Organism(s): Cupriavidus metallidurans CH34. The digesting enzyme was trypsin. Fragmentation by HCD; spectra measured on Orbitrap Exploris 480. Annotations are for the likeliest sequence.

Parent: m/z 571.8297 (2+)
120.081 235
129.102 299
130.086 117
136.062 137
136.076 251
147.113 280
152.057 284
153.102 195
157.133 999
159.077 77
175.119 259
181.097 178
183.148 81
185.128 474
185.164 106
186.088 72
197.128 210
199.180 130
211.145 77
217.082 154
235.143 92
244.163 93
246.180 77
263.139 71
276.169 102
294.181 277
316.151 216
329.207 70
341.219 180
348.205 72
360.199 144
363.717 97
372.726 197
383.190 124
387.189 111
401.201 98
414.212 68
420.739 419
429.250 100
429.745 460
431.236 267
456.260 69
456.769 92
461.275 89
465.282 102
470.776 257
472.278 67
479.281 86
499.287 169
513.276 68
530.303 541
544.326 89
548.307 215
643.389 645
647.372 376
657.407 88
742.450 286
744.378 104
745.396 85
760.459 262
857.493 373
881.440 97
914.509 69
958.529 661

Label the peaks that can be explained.
* 175.119 = y1
* 360.199 = y3
* 431.236 = y4
* 530.303 = y5
* 643.389 = y6
* 742.450 = y7
* 958.529 = y9
* 185.128 = b2
* 401.201 = b4
* 414.212 = y4-NH3
* 513.276 = y5-NH3
* 383.190 = b4-H2O
* 157.133 = a2
* 186.088 = internal GQ
* 217.082 = internal TD
* 316.151 = internal TDV
* 341.219 = internal IVAG

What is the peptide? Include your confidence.
AITDVIVAGQR
Probability: 0.99
Other possibilities: -

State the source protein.
Malate/L-sulfolactate dehydrogenase (Rmet_5095, Q1LD22), residues 32 to 42.

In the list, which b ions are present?
b2 and b4.

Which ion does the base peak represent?
m/z 157.133 is a2: the first 2 residues (AI), charge 1+, minus CO.